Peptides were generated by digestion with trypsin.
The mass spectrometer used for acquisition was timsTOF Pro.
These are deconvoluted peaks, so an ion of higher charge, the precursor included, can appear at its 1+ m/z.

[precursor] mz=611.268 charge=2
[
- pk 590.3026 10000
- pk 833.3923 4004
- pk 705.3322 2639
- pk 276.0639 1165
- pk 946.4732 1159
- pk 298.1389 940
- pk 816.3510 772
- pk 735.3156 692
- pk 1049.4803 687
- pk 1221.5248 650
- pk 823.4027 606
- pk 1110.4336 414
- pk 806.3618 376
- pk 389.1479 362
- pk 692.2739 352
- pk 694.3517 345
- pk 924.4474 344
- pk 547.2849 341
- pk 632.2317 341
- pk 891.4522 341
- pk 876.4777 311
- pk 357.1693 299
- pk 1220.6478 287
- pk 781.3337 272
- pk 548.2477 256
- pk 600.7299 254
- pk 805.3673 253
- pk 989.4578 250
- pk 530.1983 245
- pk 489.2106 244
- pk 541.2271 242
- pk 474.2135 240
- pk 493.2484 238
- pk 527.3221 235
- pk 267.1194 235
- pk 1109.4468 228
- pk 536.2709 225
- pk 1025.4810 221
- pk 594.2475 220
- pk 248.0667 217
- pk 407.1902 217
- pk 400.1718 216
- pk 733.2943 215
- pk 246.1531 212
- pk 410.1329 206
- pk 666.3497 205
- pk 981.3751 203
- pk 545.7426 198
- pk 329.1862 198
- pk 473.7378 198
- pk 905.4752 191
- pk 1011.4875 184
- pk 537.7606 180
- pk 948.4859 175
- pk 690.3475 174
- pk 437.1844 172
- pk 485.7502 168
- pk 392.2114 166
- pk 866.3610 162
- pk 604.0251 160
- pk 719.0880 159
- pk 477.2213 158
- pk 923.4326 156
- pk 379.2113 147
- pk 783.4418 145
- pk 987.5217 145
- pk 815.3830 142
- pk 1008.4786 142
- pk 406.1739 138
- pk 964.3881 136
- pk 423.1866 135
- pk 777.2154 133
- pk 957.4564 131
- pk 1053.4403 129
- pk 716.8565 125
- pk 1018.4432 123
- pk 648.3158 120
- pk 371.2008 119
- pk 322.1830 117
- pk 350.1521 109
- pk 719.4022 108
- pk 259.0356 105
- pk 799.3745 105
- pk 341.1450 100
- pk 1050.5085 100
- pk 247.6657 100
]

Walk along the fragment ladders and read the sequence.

In neutral form, the 2+ precursor at m/z 611.268 has a mass of 1220.521 Da.

y series, C-terminal residue first, counted from water plus a proton (19.018):
y2 322.1830: +303.1652 = possibly F + R
y3 379.2113: +57.0283 = G
y? 493.2484: +114.0371 = tentatively N, or G + G
y? 590.3026: +97.0542 = P
y? 705.3322: +115.0296 = D
y? 833.3923: +128.0601 = Q
y? 946.4732: +113.0809 = L/I
Gap between the last y ion and the whole peptide (MH+): 275.06 = possibly C(+57.02) + D

Here is the b series, read from the N-terminus and starting from a proton (1.007):
b2 276.0639: +275.0566 = possibly C(+57.02) + D
b3 389.1479: +113.0840 = L/I
b5 632.2317: +243.0838 = possibly D + Q, or E + N, or G + W

Sequence with mass gaps: <gap 275.0566>LQDP<gap 114.0371>G<gap 303.1652>. L = Leu or Ile.

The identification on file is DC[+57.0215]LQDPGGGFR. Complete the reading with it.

- DC[+57.0215]: calculated 275.058, observed 275.0566
- GG: calculated 114.043, observed 114.0371
- FR: calculated 303.170, observed 303.1652
Total: 1220.524 Da calculated, 1220.521 Da from the precursor.

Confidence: 0.99
Fragment assignments:
* 322.18 = y(2) +FR
* 379.21 = y(3) +G
* 493.25 = y(5) +GG
* 590.30 = y(6) +P
* 705.33 = y(7) +D
* 833.39 = y(8) +Q
* 946.47 = y(9) +L
* 473.74 = y(9) 2+
* 276.06 = b(2) +DC[+57.0215]
* 389.15 = b(3) +L
* 632.23 = b(5) +QD
* 815.38 = y(8)-H2O
* 816.35 = y(8)-NH3
* 248.07 = a(2)
* 1221.52 = precursor
* 341.15 = internal QDP